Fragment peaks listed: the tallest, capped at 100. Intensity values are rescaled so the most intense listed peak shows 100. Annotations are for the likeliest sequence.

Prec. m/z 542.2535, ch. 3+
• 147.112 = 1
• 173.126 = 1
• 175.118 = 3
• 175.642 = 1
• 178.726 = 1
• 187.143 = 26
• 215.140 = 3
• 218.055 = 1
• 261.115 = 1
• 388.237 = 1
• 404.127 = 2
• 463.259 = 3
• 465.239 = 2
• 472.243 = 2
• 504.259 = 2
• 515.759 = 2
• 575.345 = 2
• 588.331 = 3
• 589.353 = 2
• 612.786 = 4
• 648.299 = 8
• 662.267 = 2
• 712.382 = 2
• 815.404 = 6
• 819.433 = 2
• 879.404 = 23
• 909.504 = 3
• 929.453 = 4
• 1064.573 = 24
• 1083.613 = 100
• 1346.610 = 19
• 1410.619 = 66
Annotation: 175.118 (y1), 472.243 (y4), 879.404 (y7), 504.259 (y8(2+)), 612.786 (y10(2+)), 648.299 (y11(2+)), 1410.619 (y12), 215.140 (b2), 815.404 (y7-64), 187.143 (a2), 404.127 (int. DAGC(+57.02))
Sequences that fit: {"TIDAGC(+57.02)KPYM(+15.99)APER": 0.99}
Modifications: carbamidomethylation on C6 and oxidation on M10 | Molecular formula: C68H109N19O23S2 | Calculated monoisotopic mass: 1623.7385 Da | Precursor error: +0.1 ppm | Matched intensity: 45% | Cleavages seen: 7 of 13 | Protein's organism: Drosophila melanogaster | Neutral mass: 1623.739 Da

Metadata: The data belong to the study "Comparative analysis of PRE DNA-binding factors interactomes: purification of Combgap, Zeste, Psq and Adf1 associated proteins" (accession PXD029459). organism=Drosophila melanogaster. Conditions of this sample: strain: S2 cells; material: nuclear extract; extract: immunoprecipitation eluate. Peptides were produced with trypsin as the protease. What were the spectra measured on? Orbitrap Fusion Lumos.